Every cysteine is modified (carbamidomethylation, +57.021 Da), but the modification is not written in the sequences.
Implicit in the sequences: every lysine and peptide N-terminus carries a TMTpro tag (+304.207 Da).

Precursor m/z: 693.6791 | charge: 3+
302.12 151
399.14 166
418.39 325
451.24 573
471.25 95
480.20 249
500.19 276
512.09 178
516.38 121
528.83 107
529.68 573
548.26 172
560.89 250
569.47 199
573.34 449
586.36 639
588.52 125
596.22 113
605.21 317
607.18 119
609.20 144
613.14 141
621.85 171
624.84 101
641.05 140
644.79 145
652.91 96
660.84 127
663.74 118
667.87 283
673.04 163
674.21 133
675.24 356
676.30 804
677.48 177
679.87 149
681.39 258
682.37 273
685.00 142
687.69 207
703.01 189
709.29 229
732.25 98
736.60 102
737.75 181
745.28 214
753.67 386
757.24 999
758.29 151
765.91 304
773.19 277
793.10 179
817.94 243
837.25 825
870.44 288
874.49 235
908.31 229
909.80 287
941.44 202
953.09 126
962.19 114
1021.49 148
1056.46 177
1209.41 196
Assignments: -
Rank 1: not identified
Neutral mass: 2078.015 Da

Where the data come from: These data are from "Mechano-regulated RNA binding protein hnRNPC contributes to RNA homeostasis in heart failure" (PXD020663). The sample derives from Homo sapiens. Protein digestion was performed with trypsin. Measured on Orbitrap Fusion Lumos (CID). MS2 resolution: low (0.5 m/z tolerance).